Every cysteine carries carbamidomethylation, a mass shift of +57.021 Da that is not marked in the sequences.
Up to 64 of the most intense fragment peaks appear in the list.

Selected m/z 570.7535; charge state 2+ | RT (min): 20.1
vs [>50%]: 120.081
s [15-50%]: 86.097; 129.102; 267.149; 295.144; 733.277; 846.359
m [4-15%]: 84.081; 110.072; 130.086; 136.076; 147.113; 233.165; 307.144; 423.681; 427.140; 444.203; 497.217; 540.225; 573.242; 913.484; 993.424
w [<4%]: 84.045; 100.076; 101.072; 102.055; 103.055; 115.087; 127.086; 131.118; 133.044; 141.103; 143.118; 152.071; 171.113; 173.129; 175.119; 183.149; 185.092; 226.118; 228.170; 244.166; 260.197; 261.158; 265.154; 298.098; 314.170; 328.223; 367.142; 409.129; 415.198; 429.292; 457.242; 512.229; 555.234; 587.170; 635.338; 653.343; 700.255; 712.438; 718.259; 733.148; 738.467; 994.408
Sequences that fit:
* FFICEHCK, probability 99%
Mods: only the fixed ones
Formula: C51H73N13O13S2
Calculated monoisotopic mass: 1139.4892 Da
Error: +2.8 ppm
Explained intensity: 84%
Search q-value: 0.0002
Protein's organism: Anaerostipes caccae
Interpreted peaks: 147.113 = y1, 307.144 = y2, 444.203 = y3, 573.242 = y4, 733.277 = y5, 367.142 = y5^2+, 846.359 = y6, 423.681 = y6^2+, 993.424 = y7, 497.217 = y7^2+, 295.144 = b2, 129.102 = y1-18, 130.086 = y1-17, 555.234 = y4-18, 267.149 = a2, 233.165 = int(FI-28), 261.158 = int(FI), 298.098 = int(HC), 409.129 = int(CEH-18), 427.140 = int(CEH), 540.225 = int(ICEH), 587.170 = int(CEHC), 84.045 = imm. E-18, 84.081 = imm. K-17, 86.097 = imm. L/I, 102.055 = imm. E, 110.072 = imm. H, 120.081 = imm. F, 133.044 = imm. C(cam)

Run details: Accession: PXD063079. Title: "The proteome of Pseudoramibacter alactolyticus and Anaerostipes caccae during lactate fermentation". Species in the dataset: Anaerostipes caccae and Pseudoramibacter alactolyticus. Experimental condition: material: cells; time: mid-exponential phase. Peptides were generated by digestion with trypsin. Recorded with HCD fragmentation (instrument: Q Exactive).